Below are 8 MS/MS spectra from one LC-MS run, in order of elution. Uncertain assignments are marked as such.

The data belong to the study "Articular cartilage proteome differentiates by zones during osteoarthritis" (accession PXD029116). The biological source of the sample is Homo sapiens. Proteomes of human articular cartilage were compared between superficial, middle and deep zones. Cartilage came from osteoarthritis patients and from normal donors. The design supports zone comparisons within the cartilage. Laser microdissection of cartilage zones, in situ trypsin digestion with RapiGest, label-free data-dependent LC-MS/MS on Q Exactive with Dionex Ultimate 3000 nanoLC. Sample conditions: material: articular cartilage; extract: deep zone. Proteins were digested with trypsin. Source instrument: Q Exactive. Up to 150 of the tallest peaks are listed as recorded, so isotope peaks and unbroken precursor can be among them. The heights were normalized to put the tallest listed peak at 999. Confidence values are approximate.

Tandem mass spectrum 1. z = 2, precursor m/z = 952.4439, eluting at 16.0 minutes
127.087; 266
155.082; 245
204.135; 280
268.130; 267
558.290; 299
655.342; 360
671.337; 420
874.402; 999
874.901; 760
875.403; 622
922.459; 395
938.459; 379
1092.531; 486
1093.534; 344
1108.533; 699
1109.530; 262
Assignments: 127.087 = int GP-CO, 155.082 = int GP, 204.135 = y2, 268.130 = int GPP[Oxidation], 558.290 = y6, 671.337 = y7, 874.402 = y19(2+), 874.901 = y19(2+)+i, 875.403 = y19(2+)+2i, 938.459 = y10, 1108.533 = y12, 1109.530 = y12+i
Interpretation: VGPP[Oxidation]GSNGNP[Oxidation]GPP[Oxidation]GP[Oxidation]P[Oxidation]GPSGK (0.15); VGPP[Oxidation]GSNGNP[Oxidation]GP[Oxidation]P[Oxidation]GPP[Oxidation]GPSGK (0.15)
Precursor neutral mass: 1902.873 Da

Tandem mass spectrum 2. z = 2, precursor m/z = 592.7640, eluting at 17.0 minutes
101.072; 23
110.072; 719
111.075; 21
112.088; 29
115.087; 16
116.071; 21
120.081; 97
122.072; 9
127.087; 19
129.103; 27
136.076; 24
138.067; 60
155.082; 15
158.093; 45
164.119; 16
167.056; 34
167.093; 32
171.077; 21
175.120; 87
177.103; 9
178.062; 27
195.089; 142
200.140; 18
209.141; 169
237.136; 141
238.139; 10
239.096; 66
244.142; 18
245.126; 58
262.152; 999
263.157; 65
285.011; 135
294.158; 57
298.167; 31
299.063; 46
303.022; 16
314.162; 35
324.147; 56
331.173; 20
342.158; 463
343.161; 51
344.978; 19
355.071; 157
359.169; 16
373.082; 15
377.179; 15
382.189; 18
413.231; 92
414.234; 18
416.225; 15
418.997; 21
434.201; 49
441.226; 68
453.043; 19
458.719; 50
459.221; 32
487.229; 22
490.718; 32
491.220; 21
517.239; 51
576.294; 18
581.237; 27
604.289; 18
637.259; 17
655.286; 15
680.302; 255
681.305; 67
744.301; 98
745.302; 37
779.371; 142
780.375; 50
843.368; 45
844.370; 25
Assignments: 110.072 = imm. H, 111.075 = imm. H+i, 112.088 = imm. R-NH3, 120.081 = imm. F, 136.076 = imm. Y, 158.093 = y1-NH3, 167.093 = int GH-CO, 175.120 = y1, 177.103 = a2, 195.089 = int GH, 209.141 = int HV-CO, 237.136 = int HV, 238.139 = int HV+i, 244.142 = y2-H2O, 245.126 = y2-NH3, 262.152 = y2, 263.157 = y2+i, 294.158 = int GHV, 314.162 = a3, 324.147 = b3-H2O, 342.158 = b3, 343.161 = b3+i, 359.169 = y3-H2O, 377.179 = y3, 413.231 = a4, 414.234 = a4+i, 434.201 = y4, 441.226 = b4, 458.719 = y8-CH4SO(2+), 459.221 = y8-CH4SO(2+)+i, 490.718 = y8(2+), 491.220 = y8(2+)+i, 517.239 = y5-CH4SO, 576.294 = a5, 581.237 = y5, 604.289 = b5, 680.302 = y6-CH4SO, 681.305 = y6-CH4SO+i, 744.301 = y6, 745.302 = y6+i, 779.371 = y7-CH4SO, 780.375 = y7-CH4SO+i, 843.368 = y7, 844.370 = y7+i
Interpretation: FGHVYM[Oxidation]GN[Deamidated]SR (0.99)
Elemental formula: C51H73N15O16S
Precursor neutral mass: 1183.513 Da
Order taken from the database: F1-G2

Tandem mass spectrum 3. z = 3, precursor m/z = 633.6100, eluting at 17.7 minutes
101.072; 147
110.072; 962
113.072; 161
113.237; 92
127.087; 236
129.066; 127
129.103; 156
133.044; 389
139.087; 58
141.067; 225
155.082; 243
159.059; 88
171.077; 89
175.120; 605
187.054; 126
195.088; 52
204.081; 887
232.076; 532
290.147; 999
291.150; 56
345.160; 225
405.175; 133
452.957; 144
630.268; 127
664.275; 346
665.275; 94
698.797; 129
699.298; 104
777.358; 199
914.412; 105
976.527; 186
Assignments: 101.072 = imm. Q, 110.072 = imm. H, 133.044 = a1, 175.120 = y1, 195.088 = int HG, 204.081 = a2, 232.076 = b2, 290.147 = y2, 291.150 = y2+i, 345.160 = b3, 405.175 = y3, 630.268 = y10(2+), 664.275 = y5, 665.275 = y5+i, 698.797 = y11(2+), 699.298 = y11(2+)+i, 777.358 = y6, 914.412 = y7
Interpretation: C[Carbamidomethyl]ALGTHGC[Carbamidomethyl]QHIC[Carbamidomethyl]VN[Deamidated]DR (0.99)
Elemental formula: C74H119N27O26S3
Precursor neutral mass: 1897.808 Da
Order taken from the database: C1-A2, G4-T5, G7-Q9, C12-V13

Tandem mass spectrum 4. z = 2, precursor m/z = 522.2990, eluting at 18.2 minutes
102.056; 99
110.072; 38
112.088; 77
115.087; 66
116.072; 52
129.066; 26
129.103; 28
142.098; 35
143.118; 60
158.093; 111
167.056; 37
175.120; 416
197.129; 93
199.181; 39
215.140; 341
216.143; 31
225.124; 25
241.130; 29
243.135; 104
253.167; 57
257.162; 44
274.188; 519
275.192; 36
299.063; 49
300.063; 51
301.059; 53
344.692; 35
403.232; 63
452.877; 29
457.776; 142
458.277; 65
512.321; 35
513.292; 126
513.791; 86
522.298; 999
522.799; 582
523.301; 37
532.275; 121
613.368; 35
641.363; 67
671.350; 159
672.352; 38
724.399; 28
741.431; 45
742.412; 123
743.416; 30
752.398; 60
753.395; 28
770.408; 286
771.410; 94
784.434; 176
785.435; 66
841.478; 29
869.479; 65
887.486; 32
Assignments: 102.056 = imm. E, 112.088 = imm. R-NH3, 158.093 = y1-NH3, 175.120 = y1, 215.140 = int LE-CO, 216.143 = int LE-CO+i, 225.124 = int LE-H2O, 243.135 = int LE, 253.167 = b2-NH3, 257.162 = y2-NH3, 274.188 = y2, 275.192 = y2+i, 403.232 = y3, 512.321 = b4, 513.292 = precursor-H2O(2+), 513.791 = precursor-H2O(2+)+i, 522.298 = precursor(2+), 522.799 = precursor(2+)+i, 523.301 = precursor(2+)+2i, 532.275 = y4, 613.368 = a5, 641.363 = b5, 742.412 = a6, 743.416 = a6+i, 752.398 = b6-H2O, 753.395 = b6-H2O+i, 770.408 = b6, 771.410 = b6+i, 841.478 = a7, 869.479 = b7, 887.486 = y7
Interpretation: RLELEQ[Deamidated]VR (0.99)
Elemental formula: C44H78N14O15
Precursor neutral mass: 1042.583 Da
Order taken from the database: L2-L4

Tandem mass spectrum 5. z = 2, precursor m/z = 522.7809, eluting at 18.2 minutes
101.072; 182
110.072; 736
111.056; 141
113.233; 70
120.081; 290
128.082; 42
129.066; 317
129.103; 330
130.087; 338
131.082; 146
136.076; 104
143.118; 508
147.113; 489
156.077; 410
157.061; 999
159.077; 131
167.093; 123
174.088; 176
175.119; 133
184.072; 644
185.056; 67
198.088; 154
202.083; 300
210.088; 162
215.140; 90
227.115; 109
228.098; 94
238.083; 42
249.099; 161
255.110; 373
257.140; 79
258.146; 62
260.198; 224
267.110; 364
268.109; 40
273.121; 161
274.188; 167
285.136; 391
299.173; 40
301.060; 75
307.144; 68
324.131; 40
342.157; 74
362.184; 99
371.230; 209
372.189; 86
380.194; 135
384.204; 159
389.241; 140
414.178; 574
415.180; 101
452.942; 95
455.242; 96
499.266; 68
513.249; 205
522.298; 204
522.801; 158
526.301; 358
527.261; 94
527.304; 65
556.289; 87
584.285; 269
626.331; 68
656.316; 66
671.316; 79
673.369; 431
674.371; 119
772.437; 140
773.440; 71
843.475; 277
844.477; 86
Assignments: 110.072 = imm. H, 120.081 = imm. F, 129.103 = y1-H2O, 130.087 = y1-NH3, 131.082 = int SA-CO, 147.113 = y1, 159.077 = int SA, 174.088 = a2, 184.072 = b2-H2O, 202.083 = b2, 249.099 = int HE-H2O, 255.110 = b3-H2O, 257.140 = int FH-CO, 258.146 = int SAV, 260.198 = y2, 267.110 = int HE, 273.121 = b3, 285.136 = int FH, 362.184 = int HEI-H2O, 371.230 = y3-H2O, 372.189 = b4, 380.194 = int HEI, 384.204 = int VFH, 389.241 = y3, 414.178 = int FHE, 415.180 = int FHE+i, 455.242 = int AVFH, 513.249 = int VFHE, 526.301 = y4, 527.261 = int FHEI, 527.304 = y4+i, 656.316 = b6, 673.369 = y5, 674.371 = y5+i, 772.437 = y6, 773.440 = y6+i, 843.475 = y7, 844.477 = y7+i
Interpretation: [Carbamidomethyl]-GSAVFHEIK (0.70)
Precursor neutral mass: 1043.547 Da

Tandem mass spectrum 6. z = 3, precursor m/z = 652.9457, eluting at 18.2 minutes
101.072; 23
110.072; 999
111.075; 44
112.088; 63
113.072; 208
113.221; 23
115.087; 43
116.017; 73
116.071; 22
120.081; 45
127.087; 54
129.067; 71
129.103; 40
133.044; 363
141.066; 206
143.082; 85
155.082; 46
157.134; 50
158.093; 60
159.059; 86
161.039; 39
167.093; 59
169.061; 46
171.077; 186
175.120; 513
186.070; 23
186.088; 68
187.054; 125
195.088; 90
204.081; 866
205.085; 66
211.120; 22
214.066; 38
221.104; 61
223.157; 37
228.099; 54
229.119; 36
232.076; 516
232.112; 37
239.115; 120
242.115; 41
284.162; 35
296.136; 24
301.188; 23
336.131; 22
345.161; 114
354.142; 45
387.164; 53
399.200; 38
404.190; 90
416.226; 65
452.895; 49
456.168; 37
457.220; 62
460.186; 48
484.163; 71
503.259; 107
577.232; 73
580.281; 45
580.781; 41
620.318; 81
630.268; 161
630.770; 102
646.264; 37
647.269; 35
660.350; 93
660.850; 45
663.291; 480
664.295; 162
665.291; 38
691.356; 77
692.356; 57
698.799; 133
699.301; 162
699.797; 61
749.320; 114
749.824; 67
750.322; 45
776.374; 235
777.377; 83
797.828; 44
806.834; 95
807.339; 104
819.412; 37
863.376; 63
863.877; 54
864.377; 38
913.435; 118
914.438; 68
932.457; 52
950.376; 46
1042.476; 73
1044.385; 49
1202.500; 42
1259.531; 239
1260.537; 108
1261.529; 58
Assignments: 110.072 = imm. H, 111.075 = imm. H+i, 112.088 = imm. R-NH3, 133.044 = a1, 158.093 = y1-NH3, 167.093 = int HG-CO, 175.120 = y1, 195.088 = int HG, 204.081 = a2, 205.085 = a2+i, 211.120 = int TH-CO, 214.066 = b2-H2O, 221.104 = int TH-H2O, 229.119 = int LN[Deamidated], 232.076 = b2, 239.115 = int TH, 296.136 = int THG, 336.131 = int N[Deamidated]TH-H2O, 345.161 = b3, 354.142 = int N[Deamidated]TH, 387.164 = y3-NH3, 404.190 = y3, 456.168 = int THGC[Carbamidomethyl], 457.220 = y7(2+), 460.186 = b4, 484.163 = int HGC[Carbamidomethyl]E, 503.259 = y4, 630.268 = y10(2+), 630.770 = y10(2+)+i, 646.264 = y5-NH3, 663.291 = y5, 664.295 = y5+i, 698.799 = y11(2+), 699.301 = y11(2+)+i, 699.797 = y11(2+)+2i, 749.320 = y12(2+), 749.824 = y12(2+)+i, 750.322 = y12(2+)+2i, 776.374 = y6, 777.377 = y6+i, 797.828 = y13-H2O(2+), 806.834 = y13(2+), 807.339 = y13(2+)+i, 863.376 = y14(2+), 863.877 = y14(2+)+i, 864.377 = y14(2+)+2i, 913.435 = y7, 914.438 = y7+i, 1042.476 = y8, 1044.385 = b9, 1202.500 = y9, 1259.531 = y10, 1260.537 = y10+i
Interpretation: C[Carbamidomethyl]ALN[Deamidated]THGC[Carbamidomethyl]EHIC[Carbamidomethyl]VNDR (0.99)
Elemental formula: C76H121N27O28S3
Precursor neutral mass: 1955.815 Da
Order taken from the database: C1-A2, N14-D15

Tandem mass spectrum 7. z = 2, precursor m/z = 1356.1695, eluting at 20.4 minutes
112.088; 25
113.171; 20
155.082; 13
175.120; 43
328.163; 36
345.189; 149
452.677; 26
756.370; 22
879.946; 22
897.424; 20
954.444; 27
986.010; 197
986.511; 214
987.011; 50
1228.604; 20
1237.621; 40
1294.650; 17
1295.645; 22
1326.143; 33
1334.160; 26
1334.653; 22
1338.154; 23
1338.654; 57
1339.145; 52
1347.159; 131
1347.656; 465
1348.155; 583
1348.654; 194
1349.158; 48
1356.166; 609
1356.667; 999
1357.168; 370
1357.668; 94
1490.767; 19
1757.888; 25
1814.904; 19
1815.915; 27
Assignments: 112.088 = imm. R-NH3, 155.082 = int PG, 175.120 = y1, 328.163 = y3-NH3, 345.189 = y3, 756.370 = y8, 897.424 = b10, 954.444 = b11, 986.010 = y21(2+), 986.511 = y21(2+)+i, 987.011 = y21(2+)+2i, 1237.621 = y13, 1294.650 = y14, 1295.645 = y14+i, 1347.159 = precursor-H2O(2+), 1347.656 = precursor-NH3(2+), 1348.155 = precursor-NH3(2+)+i, 1348.654 = precursor-NH3(2+)+2i, 1349.158 = precursor-NH3(2+)+3i, 1356.166 = precursor(2+), 1356.667 = precursor(2+)+i, 1357.168 = precursor(2+)+2i, 1357.668 = precursor(2+)+3i, 1490.767 = y16, 1757.888 = y19, 1814.904 = y20, 1815.915 = y20+i
Interpretation: QGAPGASGDRGPP[Oxidation]GPVGPP[Oxidation]GLTGPAGEP[Oxidation]GR (0.35)
Precursor neutral mass: 2710.324 Da

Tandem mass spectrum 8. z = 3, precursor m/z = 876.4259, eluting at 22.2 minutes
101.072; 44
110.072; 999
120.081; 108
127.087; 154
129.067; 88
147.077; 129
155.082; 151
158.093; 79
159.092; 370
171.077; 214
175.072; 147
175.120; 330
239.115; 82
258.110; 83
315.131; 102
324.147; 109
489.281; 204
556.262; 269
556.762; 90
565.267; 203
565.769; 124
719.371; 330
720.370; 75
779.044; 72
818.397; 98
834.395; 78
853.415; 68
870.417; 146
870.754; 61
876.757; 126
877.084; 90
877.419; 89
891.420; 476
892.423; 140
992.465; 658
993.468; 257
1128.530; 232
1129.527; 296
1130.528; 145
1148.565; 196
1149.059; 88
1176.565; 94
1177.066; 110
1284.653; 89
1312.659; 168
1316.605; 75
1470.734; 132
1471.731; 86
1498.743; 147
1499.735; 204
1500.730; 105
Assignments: 101.072 = imm. Q, 110.072 = imm. H, 127.087 = int GP-CO, 147.077 = a2, 155.082 = int GP, 158.093 = y1-NH3, 159.092 = imm. W, 175.072 = b2, 175.120 = y1, 239.115 = int HT, 258.110 = b3-H2O, 315.131 = b4-H2O, 324.147 = int WH, 489.281 = y4, 556.262 = b11-NH3(2+), 556.762 = b11-NH3(2+)+i, 565.267 = y10(2+), 565.769 = y10(2+)+i, 719.371 = y6, 720.370 = y6+i, 818.397 = b15(2+), 834.395 = y7, 870.417 = precursor-H2O(3+), 870.754 = precursor-H2O(3+)+i, 891.420 = y8, 892.423 = y8+i, 992.465 = y9, 993.468 = y9+i, 1128.530 = b11, 1129.527 = y10, 1130.528 = y10+i, 1176.565 = y21(2+), 1177.066 = y21(2+)+i, 1284.653 = a13, 1312.659 = b13, 1470.734 = a14, 1471.731 = a14+i, 1498.743 = b14, 1499.735 = y13, 1500.730 = y13+i
Interpretation: SSTGPGEQLRN[Deamidated]ALWHTGDTESQVR (0.80); SSTGPGEQ[Deamidated]LRNALWHTGDTESQVR (0.10)
Precursor neutral mass: 2626.256 Da